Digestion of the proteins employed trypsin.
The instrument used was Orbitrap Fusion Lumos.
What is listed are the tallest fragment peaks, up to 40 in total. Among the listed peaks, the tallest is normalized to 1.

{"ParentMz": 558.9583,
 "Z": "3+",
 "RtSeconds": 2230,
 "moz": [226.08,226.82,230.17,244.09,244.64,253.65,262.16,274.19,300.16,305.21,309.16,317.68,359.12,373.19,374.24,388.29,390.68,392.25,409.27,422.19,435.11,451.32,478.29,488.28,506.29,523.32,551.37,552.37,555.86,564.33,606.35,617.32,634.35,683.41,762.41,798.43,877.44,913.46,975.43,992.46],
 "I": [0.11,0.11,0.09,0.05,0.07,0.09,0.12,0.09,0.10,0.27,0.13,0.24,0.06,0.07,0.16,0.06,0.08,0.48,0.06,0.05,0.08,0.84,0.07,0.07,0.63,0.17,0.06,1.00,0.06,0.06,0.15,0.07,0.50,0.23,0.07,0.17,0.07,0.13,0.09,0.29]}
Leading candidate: [+304.2071]-SNQQDDMTK[+304.2071] (confidence 99%)
Modifications: a TMTpro tag on the N-terminus and a TMTpro tag on K9
Calculated monoisotopic mass: 1673.8540 Da
Explained intensity: 72%
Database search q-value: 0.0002
Neutral mass: 1673.853 Da
Interpreted peaks:
| m/z | ion |
|---|---|
| 451.32 | y1 |
| 552.37 | y2 |
| 683.41 | y3 |
| 798.43 | y4 |
| 913.46 | y5 |
| 392.25 | b1 |
| 506.29 | b2 |
| 634.35 | b3 |
| 762.41 | b4 |
| 877.44 | b5 |
| 992.46 | b6 |
| 488.28 | b2-H2O |
| 617.32 | b3-NH3 |
| 975.43 | b6-NH3 |
| 478.29 | a2 |
| 606.35 | a3 |
| 244.09 | internal-QD |
| 359.12 | internal-QDD |
| 305.21 | tag ion |